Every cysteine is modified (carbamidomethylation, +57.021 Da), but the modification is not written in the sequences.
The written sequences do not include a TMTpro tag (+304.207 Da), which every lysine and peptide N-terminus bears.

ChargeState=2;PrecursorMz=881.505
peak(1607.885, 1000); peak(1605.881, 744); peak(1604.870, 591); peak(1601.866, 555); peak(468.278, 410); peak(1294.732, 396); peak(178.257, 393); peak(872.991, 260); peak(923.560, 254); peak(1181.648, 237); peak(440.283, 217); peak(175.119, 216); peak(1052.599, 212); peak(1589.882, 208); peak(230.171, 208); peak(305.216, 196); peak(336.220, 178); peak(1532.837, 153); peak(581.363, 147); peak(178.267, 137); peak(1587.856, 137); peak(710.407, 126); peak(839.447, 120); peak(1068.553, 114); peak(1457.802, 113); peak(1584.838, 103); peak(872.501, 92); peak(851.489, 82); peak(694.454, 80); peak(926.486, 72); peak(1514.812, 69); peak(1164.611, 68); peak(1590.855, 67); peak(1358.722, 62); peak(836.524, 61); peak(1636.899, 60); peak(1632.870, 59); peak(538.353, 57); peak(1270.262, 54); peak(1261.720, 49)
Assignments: [(175.119, "y1"), (694.454, "y3"), (836.524, "y5"), (923.560, "y6"), (1052.599, "y7"), (1181.648, "y8"), (1294.732, "y9"), (468.278, "b1"), (581.363, "b2"), (710.407, "b3"), (839.447, "b4"), (926.486, "b5"), (1068.553, "b7"), (1164.611, "y8-17"), (440.283, "a1"), (872.501, "p-18^2"), (872.991, "p-17^2"), (305.216, "whole tag")]
Best candidate: YIEESAASKR 0.99
Mods: only the fixed ones
Monoisotopic mass: 1760.9918 Da
Intensity explained: 39%
Bond coverage: 7 of 9
Protein match: Mitochondrial proton/calcium exchanger protein (Letm1, Q9Z2I0)
Species: Mus musculus
Precursor neutral mass: 1760.995 Da
Residues whose order the peaks leave open: S8-K9

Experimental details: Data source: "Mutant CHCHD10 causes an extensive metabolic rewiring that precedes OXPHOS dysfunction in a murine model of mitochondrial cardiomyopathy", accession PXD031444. Species of origin: Mus musculus. Sample conditions: material: heart. The protease used was trypsin. The instrument in this experiment was Orbitrap Fusion Lumos; ions were fragmented by HCD.